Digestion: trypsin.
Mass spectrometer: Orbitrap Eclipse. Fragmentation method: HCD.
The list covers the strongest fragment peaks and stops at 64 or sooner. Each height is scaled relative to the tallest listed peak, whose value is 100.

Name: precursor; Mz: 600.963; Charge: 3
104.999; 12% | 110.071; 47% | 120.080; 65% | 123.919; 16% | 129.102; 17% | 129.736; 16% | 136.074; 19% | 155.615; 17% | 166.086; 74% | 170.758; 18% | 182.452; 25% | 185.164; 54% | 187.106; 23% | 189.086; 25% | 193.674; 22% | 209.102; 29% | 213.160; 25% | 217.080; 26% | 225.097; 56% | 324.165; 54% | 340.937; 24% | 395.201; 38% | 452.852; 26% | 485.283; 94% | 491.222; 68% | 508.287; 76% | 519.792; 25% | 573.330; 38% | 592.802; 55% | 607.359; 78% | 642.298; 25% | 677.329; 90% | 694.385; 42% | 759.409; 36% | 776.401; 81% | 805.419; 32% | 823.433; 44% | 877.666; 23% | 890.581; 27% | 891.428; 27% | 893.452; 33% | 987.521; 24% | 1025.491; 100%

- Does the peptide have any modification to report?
  No modifications to list.

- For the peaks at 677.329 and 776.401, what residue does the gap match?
  gap=99.072; residue=valine (V); residue mass=99.068

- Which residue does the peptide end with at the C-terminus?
  That is phenylalanine (F).

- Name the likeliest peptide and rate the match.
  VLSHAVSESDVSVHSTF, 99%

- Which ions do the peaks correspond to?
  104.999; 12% unassigned | 110.071; 47% immonium H | 120.080; 65% immonium F | 123.919; 16% unassigned | 129.102; 17% unassigned | 129.736; 16% unassigned | 136.074; 19% unassigned | 155.615; 17% unassigned | 166.086; 74% y1 | 170.758; 18% unassigned | 182.452; 25% unassigned | 185.164; 54% a2 | 187.106; 23% int(VS) | 189.086; 25% int(ST) | 193.674; 22% unassigned | 209.102; 29% int(HA) | 213.160; 25% b2 | 217.080; 26% int(SE) | 225.097; 56% int(SH) | 324.165; 54% int(SVH) | 340.937; 24% unassigned | 395.201; 38% int(SHAV) | 452.852; 26% unassigned | 485.283; 94% unassigned | 491.222; 68% y4 | 508.287; 76% b5 | 519.792; 25% unassigned | 573.330; 38% unassigned | 592.802; 55% unassigned | 607.359; 78% b6 | 642.298; 25% unassigned | 677.329; 90% y6 | 694.385; 42% b7 | 759.409; 36% unassigned | 776.401; 81% y7 | 805.419; 32% b8-H2O | 823.433; 44% b8 | 877.666; 23% unassigned | 890.581; 27% unassigned | 891.428; 27% y8 | 893.452; 33% unassigned | 987.521; 24% unassigned | 1025.491; 100% b10